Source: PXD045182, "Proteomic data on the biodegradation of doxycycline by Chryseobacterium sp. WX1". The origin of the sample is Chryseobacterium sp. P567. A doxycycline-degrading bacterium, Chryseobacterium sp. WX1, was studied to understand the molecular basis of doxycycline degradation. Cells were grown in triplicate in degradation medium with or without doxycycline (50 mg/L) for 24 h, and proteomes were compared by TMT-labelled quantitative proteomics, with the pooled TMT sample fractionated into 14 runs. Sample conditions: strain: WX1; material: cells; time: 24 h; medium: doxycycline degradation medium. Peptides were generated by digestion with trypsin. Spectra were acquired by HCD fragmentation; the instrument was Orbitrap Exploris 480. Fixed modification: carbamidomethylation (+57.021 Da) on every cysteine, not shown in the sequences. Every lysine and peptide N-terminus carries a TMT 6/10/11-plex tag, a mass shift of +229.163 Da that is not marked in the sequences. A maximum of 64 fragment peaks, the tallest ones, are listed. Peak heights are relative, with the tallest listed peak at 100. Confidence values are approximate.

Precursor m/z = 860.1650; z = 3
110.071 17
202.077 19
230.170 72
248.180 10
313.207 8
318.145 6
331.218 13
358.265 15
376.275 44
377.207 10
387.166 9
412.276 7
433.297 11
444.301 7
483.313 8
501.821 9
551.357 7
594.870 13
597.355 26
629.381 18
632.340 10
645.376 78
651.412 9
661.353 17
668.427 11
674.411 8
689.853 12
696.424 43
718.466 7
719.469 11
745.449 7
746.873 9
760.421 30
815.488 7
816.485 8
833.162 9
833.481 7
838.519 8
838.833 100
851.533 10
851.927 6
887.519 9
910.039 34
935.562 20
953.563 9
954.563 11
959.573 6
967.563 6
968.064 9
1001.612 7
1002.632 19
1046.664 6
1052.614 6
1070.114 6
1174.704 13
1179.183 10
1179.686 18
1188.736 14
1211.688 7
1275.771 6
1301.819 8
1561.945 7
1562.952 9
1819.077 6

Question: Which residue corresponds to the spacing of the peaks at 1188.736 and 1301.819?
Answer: Between the peaks lies a gap of 113.083, matching leucine or isoleucine (L/I), for which the residue mass is 113.084.

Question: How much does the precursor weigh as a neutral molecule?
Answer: 2577.473 Da, calculated as (m/z − 1.00728) × 3.

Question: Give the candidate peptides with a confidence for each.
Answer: M[Oxidation]VANVPYGSILSVKPGDK [0.99]

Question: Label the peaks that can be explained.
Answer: 838.833 (precursor-CH4SO 3+) | 645.376 (y4) | 230.170 (tag ion) | 376.275 (y1) | 696.424 (b5-CH4SO) | 910.039 (y13 2+) | 760.421 (b5) | 597.355 (b4-CH4SO) | 1002.632 (y5) | 661.353 (b4) | 358.265 (y1-H2O) | 1188.736 (y7) | 594.870 (y7 2+) | 377.207 (b1) | 501.821 (y5 2+) | 651.412 (y8 2+) | 968.064 (b14 2+ isotope) | 1301.819 (y8) | 483.313 (b3-CH4SO) | 412.276 (b2-CH4SO) | 551.357 (y6 2+) | 318.145 (PYG internal) | 967.563 (b14 2+) | 959.573 (y14 2+) | 1819.077 (y13)

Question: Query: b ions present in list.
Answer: b1, b4, b5 and b14.